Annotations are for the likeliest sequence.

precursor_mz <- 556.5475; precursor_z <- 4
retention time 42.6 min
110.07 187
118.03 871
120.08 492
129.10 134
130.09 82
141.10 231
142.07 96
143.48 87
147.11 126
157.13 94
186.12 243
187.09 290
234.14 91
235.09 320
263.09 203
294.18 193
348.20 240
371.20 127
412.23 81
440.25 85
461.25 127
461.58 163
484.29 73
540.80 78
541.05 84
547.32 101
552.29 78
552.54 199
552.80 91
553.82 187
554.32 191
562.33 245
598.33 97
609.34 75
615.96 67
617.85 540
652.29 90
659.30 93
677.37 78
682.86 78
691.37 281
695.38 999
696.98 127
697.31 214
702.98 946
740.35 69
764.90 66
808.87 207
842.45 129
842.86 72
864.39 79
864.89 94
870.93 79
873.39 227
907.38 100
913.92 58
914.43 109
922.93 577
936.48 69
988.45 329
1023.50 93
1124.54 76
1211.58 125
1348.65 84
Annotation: 110.07 -> H immonium, 120.08 -> F immonium, 129.10 -> y1-H2O, 130.09 -> y1-NH3, 141.10 -> b2-H2O²⁺, 147.11 -> y1, 234.14 -> y2, 348.20 -> y6²⁺, 371.20 -> y3, 412.23 -> b11³⁺, 440.25 -> b8²⁺, 461.25 -> b12³⁺, 461.58 -> b12³⁺ iso1, 484.29 -> y4, 552.29 -> parent-NH3⁴⁺, 552.54 -> parent-NH3⁴⁺ iso1, 552.80 -> parent-NH3⁴⁺ iso2, 553.82 -> b10²⁺, 554.32 -> b10²⁺ iso1, 598.33 -> y5, 609.34 -> b11-NH3²⁺, 617.85 -> b11²⁺, 677.37 -> y6-H2O, 682.86 -> b12-NH3²⁺, 691.37 -> b12²⁺, 695.38 -> y6, 764.90 -> b13²⁺, 842.45 -> y7, 870.93 -> y15²⁺
Top hit: K[Carbamidomethyl]LALTASHINQM[Oxidation]FPNIHSK
Probability: 50%
Next best: [Carbamidomethyl]-KLALTASHINQM[Oxidation]FPNIHSK (confidence 35%)
Same sequence; the site is what is uncertain.
Protein: Condensin complex subunit dpy-26 (dpy-26, G5EGE9)
Species: Caenorhabditis elegans

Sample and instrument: The sample originates from Caenorhabditis elegans. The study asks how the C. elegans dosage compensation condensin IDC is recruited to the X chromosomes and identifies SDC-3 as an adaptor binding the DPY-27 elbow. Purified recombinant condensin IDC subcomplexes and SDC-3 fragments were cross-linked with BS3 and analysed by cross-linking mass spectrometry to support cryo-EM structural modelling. Recorded for this sample: treatment: BS3 cross-linking; dose: 0.5 mM BS3; extract: in-gel trypsin digest of cross-linked bands. Proteolysis was carried out with trypsin. The spectra were recorded on Orbitrap Ascend.